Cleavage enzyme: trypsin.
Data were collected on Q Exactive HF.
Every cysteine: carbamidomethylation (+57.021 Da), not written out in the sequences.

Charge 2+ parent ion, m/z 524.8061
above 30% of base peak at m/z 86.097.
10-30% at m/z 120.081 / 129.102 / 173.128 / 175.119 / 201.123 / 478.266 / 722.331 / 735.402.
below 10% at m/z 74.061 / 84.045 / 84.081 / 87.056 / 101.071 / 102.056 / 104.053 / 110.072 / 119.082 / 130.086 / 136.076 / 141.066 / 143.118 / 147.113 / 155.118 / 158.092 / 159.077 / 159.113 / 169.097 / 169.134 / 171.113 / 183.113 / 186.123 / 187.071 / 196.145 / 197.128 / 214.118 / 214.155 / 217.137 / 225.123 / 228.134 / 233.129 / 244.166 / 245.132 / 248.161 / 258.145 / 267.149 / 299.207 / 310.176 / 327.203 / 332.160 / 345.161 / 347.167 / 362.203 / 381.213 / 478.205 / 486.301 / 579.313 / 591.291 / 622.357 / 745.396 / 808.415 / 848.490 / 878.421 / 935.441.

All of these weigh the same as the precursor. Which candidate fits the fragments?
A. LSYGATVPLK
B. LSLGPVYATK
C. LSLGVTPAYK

Answer: C (LSLGVTPAYK). Series b and y, matched ions: 3 for A, 5 for B and 8 for C.

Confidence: 99%
Peaks accounted for: 74.061 immonium T; 84.081 immonium K-NH3; 86.097 immonium L/I; 129.102 y1-H2O; 130.086 y1-NH3; 136.076 immonium Y; 147.113 y1; 169.097 int(PA); 173.128 a2; 183.113 b2-H2O; 201.123 b2; 258.145 int(SLG); 310.176 y2; 332.160 int(PAY); 381.213 y3; 478.266 y4; 579.313 y5; 735.402 y7; 848.490 y8
Another precursor seems to contribute: IGGVMIMGDR [z=2] - 171.113 b2; 175.119 y1; 228.134 b3; 327.203 b4; 347.167 y3; 478.205 y4; 591.291 y5; 722.331 y6; 878.421 y8; 935.441 y9